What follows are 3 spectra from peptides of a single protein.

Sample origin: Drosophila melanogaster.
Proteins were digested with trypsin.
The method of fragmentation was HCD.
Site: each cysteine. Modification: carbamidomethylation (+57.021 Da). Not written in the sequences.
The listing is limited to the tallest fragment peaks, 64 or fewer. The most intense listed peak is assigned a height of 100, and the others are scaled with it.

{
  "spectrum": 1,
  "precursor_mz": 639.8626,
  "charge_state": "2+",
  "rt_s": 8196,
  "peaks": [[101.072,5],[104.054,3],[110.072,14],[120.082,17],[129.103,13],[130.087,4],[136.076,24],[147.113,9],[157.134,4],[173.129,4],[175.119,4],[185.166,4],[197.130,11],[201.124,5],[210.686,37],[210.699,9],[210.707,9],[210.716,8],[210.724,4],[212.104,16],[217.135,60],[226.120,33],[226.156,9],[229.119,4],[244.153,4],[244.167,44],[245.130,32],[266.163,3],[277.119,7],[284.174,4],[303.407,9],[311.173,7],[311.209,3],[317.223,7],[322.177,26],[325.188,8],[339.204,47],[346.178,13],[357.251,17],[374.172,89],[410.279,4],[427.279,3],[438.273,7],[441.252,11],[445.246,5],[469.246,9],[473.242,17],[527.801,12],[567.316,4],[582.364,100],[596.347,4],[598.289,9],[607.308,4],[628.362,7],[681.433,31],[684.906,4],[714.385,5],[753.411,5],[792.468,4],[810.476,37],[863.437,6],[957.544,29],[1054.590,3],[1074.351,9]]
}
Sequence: [Gln->pyro-Glu]-QLPFEVPQLPK
Conf.: 99%
Fragment annotation: 101.072 is imm Q, 120.082 is imm F, 129.103 is y1-H2O, 130.087 is y1-NH3, 147.113 is y1, 197.130 is a2, 226.156 is y2-H2O, 244.167 is y2, 322.177 is b3, 325.188 is int. VPQ, 339.204 is int. PQL, 357.251 is y3, 374.172 is int. PFE, 438.273 is int. VPQL, 441.252 is a4, 469.246 is b4, 473.242 is int. PFEV, 527.801 is y9²⁺, 582.364 is y5, 598.289 is b5, 681.433 is y6, 792.468 is y7-H2O, 810.476 is y7, 957.544 is y8, 1054.590 is y9

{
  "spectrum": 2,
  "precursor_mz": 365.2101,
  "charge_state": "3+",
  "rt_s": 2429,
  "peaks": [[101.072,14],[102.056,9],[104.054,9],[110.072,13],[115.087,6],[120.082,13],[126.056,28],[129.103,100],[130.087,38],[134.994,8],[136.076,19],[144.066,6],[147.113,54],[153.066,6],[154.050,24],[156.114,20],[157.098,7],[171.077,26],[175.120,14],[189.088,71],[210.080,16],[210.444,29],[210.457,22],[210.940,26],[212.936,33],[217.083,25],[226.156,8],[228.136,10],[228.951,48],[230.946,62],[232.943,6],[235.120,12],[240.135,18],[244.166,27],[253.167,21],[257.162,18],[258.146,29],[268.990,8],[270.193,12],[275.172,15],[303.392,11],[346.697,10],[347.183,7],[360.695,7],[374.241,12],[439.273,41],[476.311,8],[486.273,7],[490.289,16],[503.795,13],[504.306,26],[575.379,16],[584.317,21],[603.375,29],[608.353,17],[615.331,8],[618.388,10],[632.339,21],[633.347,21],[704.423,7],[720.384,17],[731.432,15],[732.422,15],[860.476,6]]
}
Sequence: SELRPHVQK
Conf.: 99%
Fragment annotation: 101.072 is imm Q, 102.056 is imm E, 110.072 is imm H, 129.103 is y1-H2O, 130.087 is y1-NH3, 147.113 is y1, 189.088 is a2, 217.083 is b2, 257.162 is y2-H2O, 258.146 is y2-NH3, 275.172 is y2, 360.695 is b6²⁺, 374.241 is y3, 439.273 is y7²⁺, 486.273 is b4, 490.289 is int. RPHV, 503.795 is y8²⁺, 504.306 is int. LRPH, 608.353 is y5, 720.384 is b6

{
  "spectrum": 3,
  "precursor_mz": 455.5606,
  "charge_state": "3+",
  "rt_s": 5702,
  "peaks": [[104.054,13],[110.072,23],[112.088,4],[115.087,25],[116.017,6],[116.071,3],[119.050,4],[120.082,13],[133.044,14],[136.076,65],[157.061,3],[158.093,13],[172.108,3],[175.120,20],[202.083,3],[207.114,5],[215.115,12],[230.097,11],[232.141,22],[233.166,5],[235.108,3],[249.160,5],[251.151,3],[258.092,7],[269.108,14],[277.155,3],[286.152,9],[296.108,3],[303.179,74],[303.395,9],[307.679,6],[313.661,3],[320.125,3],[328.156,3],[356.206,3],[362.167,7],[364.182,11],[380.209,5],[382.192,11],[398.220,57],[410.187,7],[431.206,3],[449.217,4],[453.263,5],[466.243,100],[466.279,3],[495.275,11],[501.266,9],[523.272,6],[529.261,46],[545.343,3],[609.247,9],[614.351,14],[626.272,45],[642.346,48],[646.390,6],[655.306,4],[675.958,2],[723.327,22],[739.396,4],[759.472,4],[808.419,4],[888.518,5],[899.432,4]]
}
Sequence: FIHMLPCYAGR
Conf.: 99%
Fragment annotation: 104.054 is imm M, 110.072 is imm H, 112.088 is imm R-NH3, 120.082 is imm F, 133.044 is imm C(cam), 136.076 is imm Y, 158.093 is y1-NH3, 175.120 is y1, 207.114 is int. YA-CO, 215.115 is y2-NH3, 230.097 is int. PC-CO, 232.141 is y2, 233.166 is a2, 235.108 is int. YA, 251.151 is int. IH, 258.092 is int. PC, 269.108 is int. HM, 286.152 is y3-NH3, 303.179 is y3, 362.167 is y6²⁺, 380.209 is b3-H2O, 382.192 is int. IHM, 398.220 is b3, 449.217 is y4-NH3, 466.243 is y4, 495.275 is int. IHML, 501.266 is a4, 529.261 is b4, 609.247 is y5-NH3, 614.351 is a5, 626.272 is y5, 642.346 is b5, 723.327 is y6, 739.396 is b6, 899.432 is b7

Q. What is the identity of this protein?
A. MICOS complex subunit MIC13 homolog QIL1 (QIL1, Q9VVH3).

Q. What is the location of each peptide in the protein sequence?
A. SELRPHVQK (40-48), QLPFEVPQLPK (52-62), FIHMLPCYAGR (84-94).

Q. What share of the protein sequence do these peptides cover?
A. Out of 122 residues, 31; that is 25%.